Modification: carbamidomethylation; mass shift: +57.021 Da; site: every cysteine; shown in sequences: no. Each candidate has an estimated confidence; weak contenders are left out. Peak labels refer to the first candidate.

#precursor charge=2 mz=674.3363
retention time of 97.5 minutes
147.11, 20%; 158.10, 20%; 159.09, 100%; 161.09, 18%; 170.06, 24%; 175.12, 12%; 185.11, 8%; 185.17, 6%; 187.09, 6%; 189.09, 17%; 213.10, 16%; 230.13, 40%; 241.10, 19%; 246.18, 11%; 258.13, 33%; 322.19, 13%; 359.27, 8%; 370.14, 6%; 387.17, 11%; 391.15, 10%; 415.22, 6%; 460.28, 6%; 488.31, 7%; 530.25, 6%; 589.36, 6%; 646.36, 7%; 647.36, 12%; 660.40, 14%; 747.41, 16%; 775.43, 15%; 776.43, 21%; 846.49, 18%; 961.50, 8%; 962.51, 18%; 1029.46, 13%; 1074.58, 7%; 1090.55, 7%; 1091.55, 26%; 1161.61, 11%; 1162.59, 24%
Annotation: y1 147.11, imm W 159.09, a2 230.13, y2 246.18, b2 258.13, y6-NH3 2+ 322.19, y3 359.27, b3 387.17, int. ATEL 415.22, y4 488.31, y5 589.36, y6 660.40, y7 775.43, y8 961.50, y9 1090.55
Call: WAEWDATELVK - high, 99%
Modifications: none
Calculated mass: 1346.6507 Da
Precursor error: +5.5 ppm
Protein match: S-formylglutathione hydrolase (A0A8R2AJN6)
Protein positions: 204-214
Organism: Bombyx mori
Residues whose order the peaks leave open: W1-A2

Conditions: The sample comes from Bombyx mori. Conditions of this sample: material: whole animal; time: egg, freshly laid (white); stage: egg. Digested with trypsin. Acquisition details: instrument Orbitrap Exploris 480, fragmentation HCD.